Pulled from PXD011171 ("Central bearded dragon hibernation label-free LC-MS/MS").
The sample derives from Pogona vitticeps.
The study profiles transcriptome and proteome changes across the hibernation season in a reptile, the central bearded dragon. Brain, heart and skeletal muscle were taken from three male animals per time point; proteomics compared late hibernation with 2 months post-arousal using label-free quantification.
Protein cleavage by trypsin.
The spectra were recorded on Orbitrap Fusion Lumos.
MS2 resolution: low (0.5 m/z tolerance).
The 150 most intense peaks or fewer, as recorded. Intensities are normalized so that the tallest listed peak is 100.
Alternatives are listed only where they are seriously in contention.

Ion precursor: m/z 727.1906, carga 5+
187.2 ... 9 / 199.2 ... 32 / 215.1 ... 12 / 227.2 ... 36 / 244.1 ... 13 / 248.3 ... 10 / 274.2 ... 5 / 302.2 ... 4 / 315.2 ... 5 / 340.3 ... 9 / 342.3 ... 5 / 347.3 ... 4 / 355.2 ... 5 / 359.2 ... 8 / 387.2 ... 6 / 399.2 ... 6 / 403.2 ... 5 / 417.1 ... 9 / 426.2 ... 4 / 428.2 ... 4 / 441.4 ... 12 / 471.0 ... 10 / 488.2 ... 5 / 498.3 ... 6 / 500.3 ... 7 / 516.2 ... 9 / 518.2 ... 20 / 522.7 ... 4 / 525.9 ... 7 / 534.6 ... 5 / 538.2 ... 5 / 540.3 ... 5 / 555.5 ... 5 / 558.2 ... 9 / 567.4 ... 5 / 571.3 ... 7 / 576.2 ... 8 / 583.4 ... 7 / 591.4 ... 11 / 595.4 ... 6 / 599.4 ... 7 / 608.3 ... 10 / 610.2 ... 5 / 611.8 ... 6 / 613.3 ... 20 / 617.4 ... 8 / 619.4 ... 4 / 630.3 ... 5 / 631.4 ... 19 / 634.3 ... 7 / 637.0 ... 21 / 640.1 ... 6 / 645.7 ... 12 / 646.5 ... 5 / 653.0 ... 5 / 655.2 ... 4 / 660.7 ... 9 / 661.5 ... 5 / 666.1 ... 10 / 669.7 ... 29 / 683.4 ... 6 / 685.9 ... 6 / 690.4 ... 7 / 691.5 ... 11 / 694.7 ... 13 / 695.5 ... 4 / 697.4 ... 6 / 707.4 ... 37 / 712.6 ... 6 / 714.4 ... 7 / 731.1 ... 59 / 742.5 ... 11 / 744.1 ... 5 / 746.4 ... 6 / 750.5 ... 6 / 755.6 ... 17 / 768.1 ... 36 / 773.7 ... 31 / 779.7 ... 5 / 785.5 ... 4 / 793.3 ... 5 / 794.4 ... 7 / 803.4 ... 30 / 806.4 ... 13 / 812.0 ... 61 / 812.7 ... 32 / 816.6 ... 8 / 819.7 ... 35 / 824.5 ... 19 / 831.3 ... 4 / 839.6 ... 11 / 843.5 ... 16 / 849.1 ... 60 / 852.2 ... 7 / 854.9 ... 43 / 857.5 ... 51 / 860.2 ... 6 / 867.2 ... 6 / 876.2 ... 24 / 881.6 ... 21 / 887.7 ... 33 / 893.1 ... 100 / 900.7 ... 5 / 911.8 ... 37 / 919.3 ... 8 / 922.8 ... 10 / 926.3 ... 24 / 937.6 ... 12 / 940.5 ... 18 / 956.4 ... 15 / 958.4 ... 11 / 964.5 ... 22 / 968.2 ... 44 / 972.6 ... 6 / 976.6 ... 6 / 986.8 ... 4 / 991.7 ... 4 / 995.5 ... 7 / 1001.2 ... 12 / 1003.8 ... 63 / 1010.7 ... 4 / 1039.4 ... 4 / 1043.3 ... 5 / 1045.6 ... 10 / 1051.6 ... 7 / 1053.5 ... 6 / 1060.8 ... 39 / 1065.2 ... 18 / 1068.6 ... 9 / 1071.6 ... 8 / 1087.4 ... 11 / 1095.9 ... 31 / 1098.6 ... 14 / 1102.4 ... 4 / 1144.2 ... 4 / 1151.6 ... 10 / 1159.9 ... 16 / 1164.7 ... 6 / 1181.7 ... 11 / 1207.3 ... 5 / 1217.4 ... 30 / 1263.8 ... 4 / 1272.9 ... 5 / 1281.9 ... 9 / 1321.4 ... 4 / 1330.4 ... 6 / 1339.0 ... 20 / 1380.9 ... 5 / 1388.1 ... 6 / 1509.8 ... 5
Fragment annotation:
ion	m/z
y2 +TK	248.3
y3 +V	347.3
y5 +ML	591.4
y7 +PD	803.4
y8 +H	940.5
y8++	471.0
y9 +Q	1068.6
y10 +L	1181.7
y12 +AK	1380.9
y13 +E	1509.8
y13++	755.6
y14++ +K	819.7
y15++ +I	876.2
y16++ +A	911.8
y16+++	608.3
y17++ +L	968.2
y18++ +A	1003.8
y18+++	669.7
y19+++ +L	707.4
y20++ +A	1095.9
y20+++	731.1
y21++ +Q	1159.9
y21+++	773.7
y22++ +D	1217.4
y22+++	812.0
y23+++ +Q	854.9
y24++ +D	1339.0
y24+++	893.1
y26+++ +DV	964.5
y30+++	1098.6
b2 +II	227.2
b3 +I	340.3
b4 +T	441.4
b5 +G	498.3
b6 +D	613.3
b7 +E	742.5
b8 +D	857.5
b9 +V	956.4
b10 +D	1071.6
a2	199.2
Best hit: IIITGDEDVDQDQALALAIKEAKLQHPDMLVTK
How sure: 0.99
Molecular formula: C159H267N41O53S
Precursor mass error: -0.3 ppm
Precursor neutral mass: 3630.917 Da
Residues the ladder does not order: A22-K23, P27-D28, M29-L30, T32-K33